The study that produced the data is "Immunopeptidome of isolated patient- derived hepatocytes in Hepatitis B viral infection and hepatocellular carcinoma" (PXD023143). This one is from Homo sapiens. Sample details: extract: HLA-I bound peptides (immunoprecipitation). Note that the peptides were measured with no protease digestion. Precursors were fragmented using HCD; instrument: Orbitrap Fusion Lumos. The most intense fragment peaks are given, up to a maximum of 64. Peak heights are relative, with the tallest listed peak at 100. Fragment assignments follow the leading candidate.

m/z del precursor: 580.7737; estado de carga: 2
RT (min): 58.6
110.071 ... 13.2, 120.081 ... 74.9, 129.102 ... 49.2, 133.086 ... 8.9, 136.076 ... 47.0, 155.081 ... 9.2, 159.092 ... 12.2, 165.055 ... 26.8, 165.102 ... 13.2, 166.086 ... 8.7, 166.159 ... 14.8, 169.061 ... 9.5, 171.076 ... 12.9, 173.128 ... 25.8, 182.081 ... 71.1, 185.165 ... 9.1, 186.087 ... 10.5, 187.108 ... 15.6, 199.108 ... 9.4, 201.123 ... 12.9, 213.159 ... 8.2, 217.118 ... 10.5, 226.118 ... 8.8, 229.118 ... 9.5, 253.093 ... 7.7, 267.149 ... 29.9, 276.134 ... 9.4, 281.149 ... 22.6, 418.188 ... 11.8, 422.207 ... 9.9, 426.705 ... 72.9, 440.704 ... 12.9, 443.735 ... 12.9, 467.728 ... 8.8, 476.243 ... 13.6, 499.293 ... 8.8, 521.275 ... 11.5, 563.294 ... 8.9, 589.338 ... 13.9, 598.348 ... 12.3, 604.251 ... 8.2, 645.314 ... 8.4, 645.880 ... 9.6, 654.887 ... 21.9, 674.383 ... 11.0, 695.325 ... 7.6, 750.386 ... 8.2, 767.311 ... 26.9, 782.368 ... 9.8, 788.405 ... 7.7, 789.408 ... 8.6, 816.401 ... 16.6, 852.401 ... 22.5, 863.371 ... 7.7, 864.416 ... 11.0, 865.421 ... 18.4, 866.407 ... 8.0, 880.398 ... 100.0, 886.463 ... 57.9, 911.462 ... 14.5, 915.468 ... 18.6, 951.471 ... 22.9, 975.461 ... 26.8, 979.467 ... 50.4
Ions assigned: 182.08 is y1 +Y; 281.15 is y2 +V; 975.46 is y7; 186.09 is b2 +GQ; 604.25 is b5 +M[Oxidation]DR; 767.31 is b6 +Y; 880.40 is b7 +L; 440.70 is b7++; 979.47 is b8 +V; 911.46 is y7-CH4SO; 169.06 is b2-NH3; 816.40 is b7-CH4SO; 863.37 is b7-NH3; 915.47 is b8-CH4SO; 852.40 is a7; 951.47 is a8; 136.08 is imm. Y
Call: GQM[Oxidation]DRYLVY
Confidence in the match: confident, 99%
Other candidates: none
Modified residues: oxidation on M3
Precursor mass error: -0.3 ppm
Explained intensity: 39%
Bonds covered: 5 of 8
Protein: E3 ubiquitin-protein ligase RNF213 (RNF213, Q63HN8)
Protein's organism: Homo sapiens